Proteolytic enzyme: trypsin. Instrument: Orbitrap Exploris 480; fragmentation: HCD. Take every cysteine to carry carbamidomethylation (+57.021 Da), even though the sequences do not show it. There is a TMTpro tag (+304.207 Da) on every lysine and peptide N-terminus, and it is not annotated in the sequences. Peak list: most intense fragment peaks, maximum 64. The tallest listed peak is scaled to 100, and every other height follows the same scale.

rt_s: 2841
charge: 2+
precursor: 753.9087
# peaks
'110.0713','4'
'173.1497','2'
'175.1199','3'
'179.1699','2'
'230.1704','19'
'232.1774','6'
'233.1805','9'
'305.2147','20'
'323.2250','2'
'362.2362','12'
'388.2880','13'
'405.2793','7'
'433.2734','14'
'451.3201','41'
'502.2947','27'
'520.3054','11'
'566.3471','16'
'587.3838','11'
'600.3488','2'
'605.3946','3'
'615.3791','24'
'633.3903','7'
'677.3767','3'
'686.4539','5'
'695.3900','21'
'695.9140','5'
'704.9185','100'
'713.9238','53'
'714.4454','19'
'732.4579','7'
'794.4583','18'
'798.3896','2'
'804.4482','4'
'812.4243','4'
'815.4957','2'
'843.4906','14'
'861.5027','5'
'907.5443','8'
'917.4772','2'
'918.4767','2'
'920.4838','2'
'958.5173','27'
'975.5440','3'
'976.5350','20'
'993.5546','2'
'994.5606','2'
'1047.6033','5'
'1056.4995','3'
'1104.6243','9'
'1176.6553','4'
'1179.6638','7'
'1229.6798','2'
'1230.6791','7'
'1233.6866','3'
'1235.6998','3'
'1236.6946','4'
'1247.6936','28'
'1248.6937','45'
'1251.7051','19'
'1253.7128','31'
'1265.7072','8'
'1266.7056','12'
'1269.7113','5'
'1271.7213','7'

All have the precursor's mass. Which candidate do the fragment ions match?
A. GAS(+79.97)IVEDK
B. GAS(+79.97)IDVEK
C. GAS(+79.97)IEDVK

The peptide is GAS(+79.97)IVEDK (A).

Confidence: almost certain, 99%
Ions assigned: y1 +K = 451.3201, y2 +D = 566.3471, y3 +E = 695.3900, y4 +V = 794.4583, y5 +I = 907.5443, b1 +G = 362.2362, b2 +A = 433.2734, b5 +S(+79.97)IV = 812.4243, b7 +ED = 1056.4995, y3-18 = 677.3767, y7-98 = 1047.6033, b3-98 = 502.2947, b4-98 = 615.3791, b5-98 = 714.4454, b6-98 = 843.4906, b7-98 = 958.5173, a2 = 405.2793, p-98^2 = 704.9185, tag ion = 305.2147